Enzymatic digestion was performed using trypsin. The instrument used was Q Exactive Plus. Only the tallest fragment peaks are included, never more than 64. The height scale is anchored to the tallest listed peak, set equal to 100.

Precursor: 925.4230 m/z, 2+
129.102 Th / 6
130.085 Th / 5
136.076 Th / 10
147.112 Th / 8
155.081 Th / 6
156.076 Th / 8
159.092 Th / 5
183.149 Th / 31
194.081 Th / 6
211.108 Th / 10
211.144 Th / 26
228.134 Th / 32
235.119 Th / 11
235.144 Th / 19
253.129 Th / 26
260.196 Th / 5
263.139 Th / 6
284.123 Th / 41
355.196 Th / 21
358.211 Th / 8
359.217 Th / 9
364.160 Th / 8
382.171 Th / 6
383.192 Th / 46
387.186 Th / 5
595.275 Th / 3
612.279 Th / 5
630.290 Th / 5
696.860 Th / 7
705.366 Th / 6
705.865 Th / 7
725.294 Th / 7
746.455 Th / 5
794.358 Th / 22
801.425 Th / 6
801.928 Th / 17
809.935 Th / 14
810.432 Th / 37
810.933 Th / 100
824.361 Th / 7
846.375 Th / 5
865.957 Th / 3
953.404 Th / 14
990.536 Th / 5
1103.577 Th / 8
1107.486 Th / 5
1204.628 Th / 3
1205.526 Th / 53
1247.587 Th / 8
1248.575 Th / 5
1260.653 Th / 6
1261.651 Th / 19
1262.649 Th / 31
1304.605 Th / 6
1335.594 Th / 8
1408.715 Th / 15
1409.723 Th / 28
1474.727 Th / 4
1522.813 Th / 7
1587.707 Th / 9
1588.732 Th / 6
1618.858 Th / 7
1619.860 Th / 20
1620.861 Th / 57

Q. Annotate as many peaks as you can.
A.
y1: 156.076
y2: 253.129
y3: 382.171
y5: 612.279
y7: 846.375
y10: 1205.526
y11: 1304.605
y14: 1587.707
y14²⁺: 794.358
b2: 263.139
y2-H2O: 235.119
y3-H2O: 364.160
a2: 235.144
Y immonium: 136.076

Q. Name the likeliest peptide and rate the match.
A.
#1 YVPGEVPDFYAMVEPH: 99%